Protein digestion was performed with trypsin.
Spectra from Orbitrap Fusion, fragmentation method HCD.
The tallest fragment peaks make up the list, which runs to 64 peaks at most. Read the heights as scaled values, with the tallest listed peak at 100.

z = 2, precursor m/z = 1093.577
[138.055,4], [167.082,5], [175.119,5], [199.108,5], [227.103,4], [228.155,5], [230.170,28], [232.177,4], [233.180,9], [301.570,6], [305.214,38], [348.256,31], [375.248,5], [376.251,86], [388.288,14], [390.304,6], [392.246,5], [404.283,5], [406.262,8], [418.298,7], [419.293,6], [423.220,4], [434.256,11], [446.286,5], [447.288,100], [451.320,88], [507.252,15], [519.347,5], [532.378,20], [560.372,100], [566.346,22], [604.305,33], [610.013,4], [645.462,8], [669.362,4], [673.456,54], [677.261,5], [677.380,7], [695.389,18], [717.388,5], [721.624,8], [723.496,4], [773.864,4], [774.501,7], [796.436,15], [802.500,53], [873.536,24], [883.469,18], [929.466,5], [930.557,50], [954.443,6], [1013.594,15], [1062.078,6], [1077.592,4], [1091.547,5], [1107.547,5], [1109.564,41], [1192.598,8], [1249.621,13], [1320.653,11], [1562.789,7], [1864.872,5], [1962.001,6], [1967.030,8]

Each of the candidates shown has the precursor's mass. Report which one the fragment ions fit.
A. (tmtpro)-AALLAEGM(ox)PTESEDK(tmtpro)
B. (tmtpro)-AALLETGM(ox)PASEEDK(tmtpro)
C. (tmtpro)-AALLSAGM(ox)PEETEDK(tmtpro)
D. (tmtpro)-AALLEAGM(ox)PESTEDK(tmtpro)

(tmtpro)-AALLEAGM(ox)PESTEDK(tmtpro), candidate D.

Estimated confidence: very high, 99%
Ions assigned: internal PE-CO 199.108, internal PE 227.103, cleaved tag 305.214, a_1 348.256, b_1 376.251, a_2 419.293, b_2 447.288, y_1 451.320, a_3 532.378, b_3 560.372, y_2 566.346, a_4 645.462, b_4 673.456, y_3-H2O 677.380, y_3 695.389, a_5 774.501, y_4 796.436, b_5 802.500, b_6 873.536, y_5 883.469, b_7 930.557, b_8-CH4SO 1013.594, b_8 1077.592, y_7-H2O 1091.547, y_7 1109.564, y_8-CH4SO 1192.598, y_9-CH4SO 1249.621, y_10-CH4SO 1320.653, y_12-CH4SO 1562.789